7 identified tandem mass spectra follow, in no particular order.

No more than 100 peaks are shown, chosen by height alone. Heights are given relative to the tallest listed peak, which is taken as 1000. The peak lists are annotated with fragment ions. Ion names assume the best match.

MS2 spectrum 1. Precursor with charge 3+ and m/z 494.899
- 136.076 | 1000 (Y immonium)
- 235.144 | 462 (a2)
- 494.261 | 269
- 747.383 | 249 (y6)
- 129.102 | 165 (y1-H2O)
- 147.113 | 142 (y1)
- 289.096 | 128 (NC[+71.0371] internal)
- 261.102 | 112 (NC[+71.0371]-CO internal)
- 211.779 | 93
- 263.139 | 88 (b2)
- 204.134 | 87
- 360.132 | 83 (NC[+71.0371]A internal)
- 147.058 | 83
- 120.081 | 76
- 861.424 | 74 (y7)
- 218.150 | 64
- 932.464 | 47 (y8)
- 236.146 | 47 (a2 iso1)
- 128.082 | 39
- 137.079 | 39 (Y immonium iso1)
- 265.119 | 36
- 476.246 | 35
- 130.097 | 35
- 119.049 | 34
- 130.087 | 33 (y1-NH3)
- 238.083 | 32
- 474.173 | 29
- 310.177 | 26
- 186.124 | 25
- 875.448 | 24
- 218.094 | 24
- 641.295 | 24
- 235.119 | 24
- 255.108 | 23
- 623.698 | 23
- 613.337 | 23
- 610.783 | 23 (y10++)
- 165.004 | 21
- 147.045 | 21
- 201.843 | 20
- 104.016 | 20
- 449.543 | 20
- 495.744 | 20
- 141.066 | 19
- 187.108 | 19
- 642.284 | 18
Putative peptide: YVNC[+71.0371]ANPSC[+71.0371]NKK
Est. probability: 90%
Taxon: Bacillus subtilis

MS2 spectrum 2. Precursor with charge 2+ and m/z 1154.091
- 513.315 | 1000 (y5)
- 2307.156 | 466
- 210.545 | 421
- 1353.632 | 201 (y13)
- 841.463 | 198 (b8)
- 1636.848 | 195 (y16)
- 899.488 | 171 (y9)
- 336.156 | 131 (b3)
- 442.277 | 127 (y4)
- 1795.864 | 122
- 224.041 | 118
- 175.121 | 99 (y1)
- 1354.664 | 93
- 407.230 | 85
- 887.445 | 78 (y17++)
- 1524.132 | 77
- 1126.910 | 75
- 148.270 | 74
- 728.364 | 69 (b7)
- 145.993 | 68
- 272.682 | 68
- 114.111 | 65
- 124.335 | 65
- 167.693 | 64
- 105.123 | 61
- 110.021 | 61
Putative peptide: YTAVVHGLISHDDGTIDAPIGR
Est. probability: 90%
Calculated monoisotopic mass: 2306.1655 Da | Taxon: Bacillus subtilis | Order not fixed by the main ion series: Y1-A3, S10-D13, G14-D17, P19-G21

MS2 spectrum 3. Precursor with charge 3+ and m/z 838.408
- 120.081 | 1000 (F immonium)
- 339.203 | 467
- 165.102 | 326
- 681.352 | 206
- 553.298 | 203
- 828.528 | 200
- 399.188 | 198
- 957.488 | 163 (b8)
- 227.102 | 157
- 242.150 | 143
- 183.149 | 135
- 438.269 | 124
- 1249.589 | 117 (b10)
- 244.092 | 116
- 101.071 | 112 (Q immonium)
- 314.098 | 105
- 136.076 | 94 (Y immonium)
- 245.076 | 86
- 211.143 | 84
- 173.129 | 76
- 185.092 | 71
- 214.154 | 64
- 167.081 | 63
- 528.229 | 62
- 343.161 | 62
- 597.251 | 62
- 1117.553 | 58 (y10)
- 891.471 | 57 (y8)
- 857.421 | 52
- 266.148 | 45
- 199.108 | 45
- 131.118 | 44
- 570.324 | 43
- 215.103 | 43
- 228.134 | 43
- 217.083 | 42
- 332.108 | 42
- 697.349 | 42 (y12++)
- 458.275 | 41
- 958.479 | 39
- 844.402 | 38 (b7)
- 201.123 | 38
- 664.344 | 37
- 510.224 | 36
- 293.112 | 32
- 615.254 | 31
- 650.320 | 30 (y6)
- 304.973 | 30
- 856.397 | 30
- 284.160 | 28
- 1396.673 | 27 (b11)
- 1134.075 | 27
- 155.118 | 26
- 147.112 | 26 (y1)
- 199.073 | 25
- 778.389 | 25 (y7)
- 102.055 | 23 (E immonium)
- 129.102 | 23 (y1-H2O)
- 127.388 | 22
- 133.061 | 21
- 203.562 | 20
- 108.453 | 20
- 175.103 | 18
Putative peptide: FDLVTHMIYEFPELQGIM[+15.9949]GEK
Est. probability: 90%
Calculated monoisotopic mass: 2512.2018 Da | Taxon: Bacillus subtilis | Order not fixed by the main ion series: F1-M7, P12-E13, G16-E20

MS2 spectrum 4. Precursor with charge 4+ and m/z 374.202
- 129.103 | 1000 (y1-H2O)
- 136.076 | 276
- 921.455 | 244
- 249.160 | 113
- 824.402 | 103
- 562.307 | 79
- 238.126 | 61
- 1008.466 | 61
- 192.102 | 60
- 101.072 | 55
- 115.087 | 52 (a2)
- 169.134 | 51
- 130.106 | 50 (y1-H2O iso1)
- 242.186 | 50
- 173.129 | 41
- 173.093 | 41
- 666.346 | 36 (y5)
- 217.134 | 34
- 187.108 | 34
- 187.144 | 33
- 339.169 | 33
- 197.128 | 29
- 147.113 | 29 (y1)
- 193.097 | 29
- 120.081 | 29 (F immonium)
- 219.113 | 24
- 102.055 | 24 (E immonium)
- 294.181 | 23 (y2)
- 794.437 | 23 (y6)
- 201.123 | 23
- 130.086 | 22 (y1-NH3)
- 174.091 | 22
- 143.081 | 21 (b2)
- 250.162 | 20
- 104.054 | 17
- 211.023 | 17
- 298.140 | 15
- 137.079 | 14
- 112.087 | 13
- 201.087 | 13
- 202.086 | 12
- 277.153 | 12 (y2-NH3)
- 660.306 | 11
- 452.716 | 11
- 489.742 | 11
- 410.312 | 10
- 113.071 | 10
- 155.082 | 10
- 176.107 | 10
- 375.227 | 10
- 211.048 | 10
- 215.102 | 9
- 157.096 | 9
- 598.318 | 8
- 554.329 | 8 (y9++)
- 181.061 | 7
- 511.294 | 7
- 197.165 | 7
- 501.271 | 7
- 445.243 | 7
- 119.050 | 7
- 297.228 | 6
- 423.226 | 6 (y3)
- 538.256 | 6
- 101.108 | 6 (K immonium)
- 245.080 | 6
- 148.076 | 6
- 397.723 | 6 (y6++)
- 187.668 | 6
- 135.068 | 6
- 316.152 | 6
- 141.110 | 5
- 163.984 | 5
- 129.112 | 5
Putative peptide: AAEDVTIKKDEFK
Est. probability: 90%
Calculated monoisotopic mass: 1492.7773 Da | Taxon: Bacillus subtilis | Order not fixed by the main ion series: E3-D4, V5-I7, K9-D10

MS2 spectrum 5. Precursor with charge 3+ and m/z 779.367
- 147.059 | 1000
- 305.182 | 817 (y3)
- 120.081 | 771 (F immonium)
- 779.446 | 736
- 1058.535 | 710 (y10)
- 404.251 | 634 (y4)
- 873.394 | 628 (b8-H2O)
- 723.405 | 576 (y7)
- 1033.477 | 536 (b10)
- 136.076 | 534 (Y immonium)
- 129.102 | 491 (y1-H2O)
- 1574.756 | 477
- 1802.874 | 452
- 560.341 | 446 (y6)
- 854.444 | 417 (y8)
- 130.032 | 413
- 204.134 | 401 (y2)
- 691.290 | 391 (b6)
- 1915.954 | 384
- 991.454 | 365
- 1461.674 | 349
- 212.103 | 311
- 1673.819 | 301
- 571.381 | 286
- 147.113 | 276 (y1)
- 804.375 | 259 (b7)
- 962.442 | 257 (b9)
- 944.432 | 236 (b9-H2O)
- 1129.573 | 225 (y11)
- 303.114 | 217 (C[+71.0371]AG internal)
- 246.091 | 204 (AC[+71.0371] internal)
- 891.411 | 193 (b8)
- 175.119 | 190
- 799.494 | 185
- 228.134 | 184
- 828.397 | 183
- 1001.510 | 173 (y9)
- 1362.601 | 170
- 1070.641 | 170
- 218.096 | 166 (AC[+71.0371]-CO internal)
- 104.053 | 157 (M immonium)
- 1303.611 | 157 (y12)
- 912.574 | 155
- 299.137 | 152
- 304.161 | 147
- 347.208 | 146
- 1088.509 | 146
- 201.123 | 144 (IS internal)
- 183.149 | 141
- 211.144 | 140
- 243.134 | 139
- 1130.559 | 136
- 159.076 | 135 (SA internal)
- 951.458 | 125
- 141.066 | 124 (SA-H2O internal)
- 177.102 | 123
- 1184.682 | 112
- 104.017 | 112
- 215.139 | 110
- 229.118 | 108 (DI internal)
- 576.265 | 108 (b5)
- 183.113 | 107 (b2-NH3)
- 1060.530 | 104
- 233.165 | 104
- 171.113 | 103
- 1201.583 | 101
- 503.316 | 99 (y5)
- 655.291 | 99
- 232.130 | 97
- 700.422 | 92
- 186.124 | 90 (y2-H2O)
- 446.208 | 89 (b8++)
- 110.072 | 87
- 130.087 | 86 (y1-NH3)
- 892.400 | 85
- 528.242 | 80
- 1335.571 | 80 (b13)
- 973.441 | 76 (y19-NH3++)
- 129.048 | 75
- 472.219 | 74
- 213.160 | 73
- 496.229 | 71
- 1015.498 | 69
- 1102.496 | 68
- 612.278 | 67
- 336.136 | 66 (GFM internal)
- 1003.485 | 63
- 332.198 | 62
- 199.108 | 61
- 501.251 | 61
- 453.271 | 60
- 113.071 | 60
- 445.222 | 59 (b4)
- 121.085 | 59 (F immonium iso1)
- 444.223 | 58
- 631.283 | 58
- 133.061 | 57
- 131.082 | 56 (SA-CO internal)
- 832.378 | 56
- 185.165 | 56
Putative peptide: KAC[+71.0371]AMDISAAC[+71.0371]AGFMYGVVTGK
Est. probability: 90%
Taxon: Bacillus subtilis

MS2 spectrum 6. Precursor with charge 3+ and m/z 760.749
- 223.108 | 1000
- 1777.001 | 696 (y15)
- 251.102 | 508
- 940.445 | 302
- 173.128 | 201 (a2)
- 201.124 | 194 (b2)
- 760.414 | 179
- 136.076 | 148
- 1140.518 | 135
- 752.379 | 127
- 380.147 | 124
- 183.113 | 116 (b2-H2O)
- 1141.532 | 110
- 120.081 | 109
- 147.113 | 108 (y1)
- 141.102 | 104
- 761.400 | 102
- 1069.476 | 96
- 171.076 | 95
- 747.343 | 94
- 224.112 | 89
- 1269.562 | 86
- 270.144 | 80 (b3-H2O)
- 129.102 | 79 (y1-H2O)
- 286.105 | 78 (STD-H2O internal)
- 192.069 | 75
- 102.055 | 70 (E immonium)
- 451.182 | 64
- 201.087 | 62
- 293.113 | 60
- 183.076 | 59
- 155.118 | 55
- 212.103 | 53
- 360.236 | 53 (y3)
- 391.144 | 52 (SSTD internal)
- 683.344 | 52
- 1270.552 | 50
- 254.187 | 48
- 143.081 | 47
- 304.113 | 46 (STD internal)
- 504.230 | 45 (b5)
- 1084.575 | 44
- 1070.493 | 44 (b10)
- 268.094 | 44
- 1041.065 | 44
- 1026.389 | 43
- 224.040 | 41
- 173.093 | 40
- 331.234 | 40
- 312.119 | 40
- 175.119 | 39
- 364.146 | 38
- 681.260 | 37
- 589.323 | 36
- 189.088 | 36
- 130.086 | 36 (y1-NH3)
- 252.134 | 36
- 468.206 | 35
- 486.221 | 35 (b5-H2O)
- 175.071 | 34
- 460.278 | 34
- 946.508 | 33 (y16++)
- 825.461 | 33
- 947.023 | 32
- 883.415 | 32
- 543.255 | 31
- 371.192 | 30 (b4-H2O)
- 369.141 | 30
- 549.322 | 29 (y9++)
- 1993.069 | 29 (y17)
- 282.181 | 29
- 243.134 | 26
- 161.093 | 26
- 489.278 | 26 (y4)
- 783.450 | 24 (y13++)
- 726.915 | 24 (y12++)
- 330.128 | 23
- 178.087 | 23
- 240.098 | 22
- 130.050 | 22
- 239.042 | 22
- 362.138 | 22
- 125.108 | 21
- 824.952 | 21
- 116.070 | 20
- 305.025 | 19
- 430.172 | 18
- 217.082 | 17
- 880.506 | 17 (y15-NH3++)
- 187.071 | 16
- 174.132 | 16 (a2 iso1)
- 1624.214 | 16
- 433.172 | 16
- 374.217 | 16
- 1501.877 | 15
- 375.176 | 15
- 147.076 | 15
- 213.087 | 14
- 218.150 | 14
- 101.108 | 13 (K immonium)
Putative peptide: LSSTDPNLQNIPIRLEEGRK
Est. probability: 99%
Calculated monoisotopic mass: 2279.2234 Da | Taxon: Bacillus subtilis | Order not fixed by the main ion series: L1-S2, P6-N7, Q9-N10, P12-E16, G18-R19

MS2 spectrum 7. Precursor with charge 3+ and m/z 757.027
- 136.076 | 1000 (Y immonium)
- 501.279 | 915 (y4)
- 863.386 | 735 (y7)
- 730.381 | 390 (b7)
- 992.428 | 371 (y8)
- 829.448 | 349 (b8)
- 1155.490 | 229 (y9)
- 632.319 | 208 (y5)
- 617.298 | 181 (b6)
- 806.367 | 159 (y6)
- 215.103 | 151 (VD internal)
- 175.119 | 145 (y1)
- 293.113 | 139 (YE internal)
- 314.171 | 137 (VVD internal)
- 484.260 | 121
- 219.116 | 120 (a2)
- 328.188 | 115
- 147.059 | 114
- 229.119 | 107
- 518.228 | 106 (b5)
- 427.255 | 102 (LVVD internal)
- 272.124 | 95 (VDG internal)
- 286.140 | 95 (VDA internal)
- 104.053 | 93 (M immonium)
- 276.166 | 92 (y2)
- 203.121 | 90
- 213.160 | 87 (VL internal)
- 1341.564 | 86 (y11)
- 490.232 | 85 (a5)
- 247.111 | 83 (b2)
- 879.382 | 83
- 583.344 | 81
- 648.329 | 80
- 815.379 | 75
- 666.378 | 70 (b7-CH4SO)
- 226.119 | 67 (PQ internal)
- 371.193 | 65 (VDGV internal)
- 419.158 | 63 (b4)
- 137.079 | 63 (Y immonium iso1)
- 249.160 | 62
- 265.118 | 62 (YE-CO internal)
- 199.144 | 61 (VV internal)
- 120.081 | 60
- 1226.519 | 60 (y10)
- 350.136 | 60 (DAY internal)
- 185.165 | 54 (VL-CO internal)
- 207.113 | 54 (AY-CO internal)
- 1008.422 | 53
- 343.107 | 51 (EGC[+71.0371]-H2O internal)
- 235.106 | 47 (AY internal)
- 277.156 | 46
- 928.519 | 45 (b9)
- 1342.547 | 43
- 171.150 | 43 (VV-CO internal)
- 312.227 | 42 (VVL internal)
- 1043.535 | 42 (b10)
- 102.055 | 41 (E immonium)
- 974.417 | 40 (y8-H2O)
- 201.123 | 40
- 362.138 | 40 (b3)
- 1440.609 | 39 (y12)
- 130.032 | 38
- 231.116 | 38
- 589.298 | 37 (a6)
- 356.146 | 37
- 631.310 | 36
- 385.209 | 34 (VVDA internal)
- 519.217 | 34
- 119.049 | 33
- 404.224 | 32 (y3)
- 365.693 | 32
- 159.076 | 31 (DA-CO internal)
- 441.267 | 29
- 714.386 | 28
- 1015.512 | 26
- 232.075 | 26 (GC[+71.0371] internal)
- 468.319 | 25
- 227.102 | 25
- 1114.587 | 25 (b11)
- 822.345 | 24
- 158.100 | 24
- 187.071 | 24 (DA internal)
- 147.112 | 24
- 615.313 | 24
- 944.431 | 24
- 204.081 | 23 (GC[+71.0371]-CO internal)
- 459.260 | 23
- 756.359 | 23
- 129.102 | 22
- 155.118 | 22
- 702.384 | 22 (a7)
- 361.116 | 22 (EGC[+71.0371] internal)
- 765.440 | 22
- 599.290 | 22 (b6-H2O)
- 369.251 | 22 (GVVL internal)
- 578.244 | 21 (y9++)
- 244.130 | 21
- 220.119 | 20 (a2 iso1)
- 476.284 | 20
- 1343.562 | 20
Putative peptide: M[+15.9949]VDGVVLVVDAYEGC[+71.0371]MPQTR
Est. probability: 90%
Taxon: Bacillus subtilis

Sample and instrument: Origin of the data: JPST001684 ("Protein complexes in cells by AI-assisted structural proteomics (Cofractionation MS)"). Source species: Bacillus subtilis subsp. subtilis str. 168. The proteins had been digested by trypsin. These spectra were measured on Q Exactive.